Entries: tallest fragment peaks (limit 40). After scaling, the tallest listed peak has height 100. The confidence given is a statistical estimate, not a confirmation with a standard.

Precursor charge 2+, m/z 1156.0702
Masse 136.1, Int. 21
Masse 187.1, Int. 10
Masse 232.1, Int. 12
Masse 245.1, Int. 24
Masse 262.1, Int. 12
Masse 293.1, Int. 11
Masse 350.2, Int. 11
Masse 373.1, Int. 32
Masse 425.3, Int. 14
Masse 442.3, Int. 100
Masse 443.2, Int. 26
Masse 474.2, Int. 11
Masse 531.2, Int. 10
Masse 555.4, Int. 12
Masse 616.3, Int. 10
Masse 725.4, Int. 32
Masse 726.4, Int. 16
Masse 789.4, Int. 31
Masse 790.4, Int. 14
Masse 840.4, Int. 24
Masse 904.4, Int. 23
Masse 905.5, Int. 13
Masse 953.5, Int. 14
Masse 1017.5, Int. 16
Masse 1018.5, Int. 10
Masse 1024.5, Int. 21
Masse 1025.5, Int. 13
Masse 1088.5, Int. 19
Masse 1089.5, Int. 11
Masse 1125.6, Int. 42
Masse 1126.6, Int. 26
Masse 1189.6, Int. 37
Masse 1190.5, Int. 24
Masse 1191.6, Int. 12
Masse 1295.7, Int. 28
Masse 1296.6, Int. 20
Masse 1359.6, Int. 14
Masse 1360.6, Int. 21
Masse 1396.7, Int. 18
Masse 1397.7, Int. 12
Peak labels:
136.1: immonium Y
187.1: b2
232.1: y2
350.2: b3
425.3: y4-NH3
442.3: y4
443.2: y4 iso1
555.4: y5
789.4: y7
790.4: y7 iso1
904.4: y8
905.5: y8 iso1
1017.5: y9
1018.5: y9 iso1
1088.5: y10
1089.5: y10 iso1
1189.6: y11
1190.5: y11 iso1
1359.6: y13
Putative peptide: SVYEPM(+15.99)QTGITAIDSM(+15.99)IPIGR 0.99
Modifications: oxidation on M6 and oxidation on M16
Calculated monoisotopic mass: 2310.1236 Da
Error: +1.0 ppm
Explained intensity: 51%
Taxon: Trichodesmium erythraeum
Observed mass: 2310.126 Da
Residues the ladder does not order: S1-V2, E4-T8, G9-I10, S15-M16, P18-I19, G20-R21

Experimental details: Sample: Trichodesmium erythraeum IMS101. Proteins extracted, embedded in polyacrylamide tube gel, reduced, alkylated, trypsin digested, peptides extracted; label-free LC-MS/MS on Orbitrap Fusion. The sample: strain: IMS101. Digestion enzyme: trypsin. Recorded on Orbitrap Fusion. Fragment m/z values are accurate only to about 0.5.